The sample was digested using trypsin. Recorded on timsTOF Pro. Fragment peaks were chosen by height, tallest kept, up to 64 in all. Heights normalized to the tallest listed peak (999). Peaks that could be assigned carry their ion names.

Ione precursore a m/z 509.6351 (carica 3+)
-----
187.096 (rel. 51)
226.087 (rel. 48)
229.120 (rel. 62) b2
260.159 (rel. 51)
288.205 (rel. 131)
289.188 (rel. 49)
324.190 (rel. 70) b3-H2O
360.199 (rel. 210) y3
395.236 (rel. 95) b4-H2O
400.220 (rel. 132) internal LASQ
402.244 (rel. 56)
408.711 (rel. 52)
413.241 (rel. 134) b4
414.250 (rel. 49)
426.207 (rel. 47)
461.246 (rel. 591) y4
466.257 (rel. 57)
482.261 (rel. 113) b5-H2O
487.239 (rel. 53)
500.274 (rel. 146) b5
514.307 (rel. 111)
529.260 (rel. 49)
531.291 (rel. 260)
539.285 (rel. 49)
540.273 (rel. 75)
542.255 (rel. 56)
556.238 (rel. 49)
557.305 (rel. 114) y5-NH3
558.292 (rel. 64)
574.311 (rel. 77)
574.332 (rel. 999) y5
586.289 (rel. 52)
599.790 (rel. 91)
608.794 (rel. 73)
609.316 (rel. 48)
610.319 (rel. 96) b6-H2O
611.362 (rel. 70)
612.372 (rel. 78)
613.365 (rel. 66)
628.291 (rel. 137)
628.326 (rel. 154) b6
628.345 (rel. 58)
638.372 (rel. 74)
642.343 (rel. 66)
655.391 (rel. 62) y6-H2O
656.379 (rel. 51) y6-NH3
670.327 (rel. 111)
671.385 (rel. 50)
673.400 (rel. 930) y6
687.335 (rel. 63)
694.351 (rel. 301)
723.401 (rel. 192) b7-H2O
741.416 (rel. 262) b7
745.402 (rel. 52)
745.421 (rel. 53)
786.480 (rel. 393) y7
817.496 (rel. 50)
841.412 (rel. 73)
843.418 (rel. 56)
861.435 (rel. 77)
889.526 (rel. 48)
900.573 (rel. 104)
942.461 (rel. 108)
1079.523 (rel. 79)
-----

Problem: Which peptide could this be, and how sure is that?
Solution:
  EVLASQLLVLTGQR	almost certain, 99%